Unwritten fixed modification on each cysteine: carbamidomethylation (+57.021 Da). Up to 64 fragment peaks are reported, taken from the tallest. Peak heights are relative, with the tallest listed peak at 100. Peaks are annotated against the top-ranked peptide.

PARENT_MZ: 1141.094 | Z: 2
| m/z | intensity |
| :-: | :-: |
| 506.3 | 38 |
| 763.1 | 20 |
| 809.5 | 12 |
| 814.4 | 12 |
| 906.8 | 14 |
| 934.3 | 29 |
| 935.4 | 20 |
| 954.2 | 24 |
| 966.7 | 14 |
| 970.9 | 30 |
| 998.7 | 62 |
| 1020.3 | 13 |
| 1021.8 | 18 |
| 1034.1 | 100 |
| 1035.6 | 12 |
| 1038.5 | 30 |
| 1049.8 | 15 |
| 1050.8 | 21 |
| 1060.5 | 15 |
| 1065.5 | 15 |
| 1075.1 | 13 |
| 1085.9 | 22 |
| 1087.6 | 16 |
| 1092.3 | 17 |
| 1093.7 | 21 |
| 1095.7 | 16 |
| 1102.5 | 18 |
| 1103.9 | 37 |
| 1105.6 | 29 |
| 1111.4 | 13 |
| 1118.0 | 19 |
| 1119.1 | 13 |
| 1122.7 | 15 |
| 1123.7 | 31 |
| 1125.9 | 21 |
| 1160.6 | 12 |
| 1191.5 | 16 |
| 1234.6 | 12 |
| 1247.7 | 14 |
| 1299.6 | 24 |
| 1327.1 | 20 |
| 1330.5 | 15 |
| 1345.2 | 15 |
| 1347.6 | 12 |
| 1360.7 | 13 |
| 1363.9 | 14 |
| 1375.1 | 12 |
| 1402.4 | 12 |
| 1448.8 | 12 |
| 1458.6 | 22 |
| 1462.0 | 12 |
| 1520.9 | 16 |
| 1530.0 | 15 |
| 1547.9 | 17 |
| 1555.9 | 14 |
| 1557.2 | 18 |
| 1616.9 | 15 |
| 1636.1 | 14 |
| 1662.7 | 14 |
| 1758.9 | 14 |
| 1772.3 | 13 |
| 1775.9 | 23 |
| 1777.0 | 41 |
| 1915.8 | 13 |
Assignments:
m/z 506.3: y4
m/z 934.3: y8
m/z 1160.6: y10 +LI
m/z 1247.7: y11 +S
m/z 1360.7: y12 +L
m/z 1520.9: y13 +C
m/z 998.7: y17(2+)
m/z 1034.1: b9
m/z 1234.6: b11 +SL
m/z 1347.6: b12 +I
m/z 1662.7: b15 +DSL
m/z 1775.9: b16 +L
m/z 1330.5: b12-NH3
m/z 1758.9: b16-NH3
m/z 935.4: y8+i
Call: GVEPTYNCLSLIDSLLPVYK [good, 90%]
Mods: only the fixed ones
Molecular formula: C104H165N23O32S
Matched intensity: 31%
Backbone bonds with an ion: 9 of 19
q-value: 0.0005
Residues whose order the peaks leave open: G1-E3, P4-N7, D13-L15, P17-K20

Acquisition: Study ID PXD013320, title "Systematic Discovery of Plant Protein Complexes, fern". Sample from Ceratopteris richardii. Sample details: run type: fraction series; material: frond extract; extract: native extract, size exclusion chromatography. The protease used was trypsin. Spectra from Orbitrap Fusion. The fragment scans are low resolution (about ±0.5 m/z).